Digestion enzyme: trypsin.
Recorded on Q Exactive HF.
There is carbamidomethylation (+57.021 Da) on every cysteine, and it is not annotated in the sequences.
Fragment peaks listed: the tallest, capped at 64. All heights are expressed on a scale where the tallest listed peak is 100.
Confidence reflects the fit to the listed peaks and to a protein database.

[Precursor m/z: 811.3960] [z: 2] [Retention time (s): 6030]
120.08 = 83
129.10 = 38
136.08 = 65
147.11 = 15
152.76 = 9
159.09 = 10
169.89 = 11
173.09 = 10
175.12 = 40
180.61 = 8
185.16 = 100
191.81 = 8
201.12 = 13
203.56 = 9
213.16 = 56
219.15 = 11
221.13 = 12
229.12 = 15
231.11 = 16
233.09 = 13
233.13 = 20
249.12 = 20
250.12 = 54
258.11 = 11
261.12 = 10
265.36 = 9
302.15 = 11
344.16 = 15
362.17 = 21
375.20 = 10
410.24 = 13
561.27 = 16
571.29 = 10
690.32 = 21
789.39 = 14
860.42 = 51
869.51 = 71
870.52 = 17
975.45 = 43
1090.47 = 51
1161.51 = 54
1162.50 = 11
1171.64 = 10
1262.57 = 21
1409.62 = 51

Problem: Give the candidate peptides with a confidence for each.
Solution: IVFTADDAVEWAER
Assignment confidence: 0.99

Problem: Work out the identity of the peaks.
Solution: y_1 (175.12); y_3 (375.20); y_4 (561.27); y_5 (690.32); y_6 (789.39); y_7 (860.42); y_8 (975.45); y_9 (1090.47); y_10 (1161.51); y_11 (1262.57); y_12 (1409.62); b_2 (213.16); a_2 (185.16); internal-TA (173.09); internal-VE-CO (201.12); internal-FT-CO (221.13); internal-VE (229.12); internal-FT-H2O (231.11); internal-FT (249.12); F immonium (120.08); W immonium (159.09)

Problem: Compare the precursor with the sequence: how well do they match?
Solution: Error in ppm: -0.6 (calculated m/z 811.3965).

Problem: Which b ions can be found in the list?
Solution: b2.

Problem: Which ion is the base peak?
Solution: You are looking at a_2 at m/z 185.16, which corresponds to the first 2 residues (IV), charge 1+, minus CO.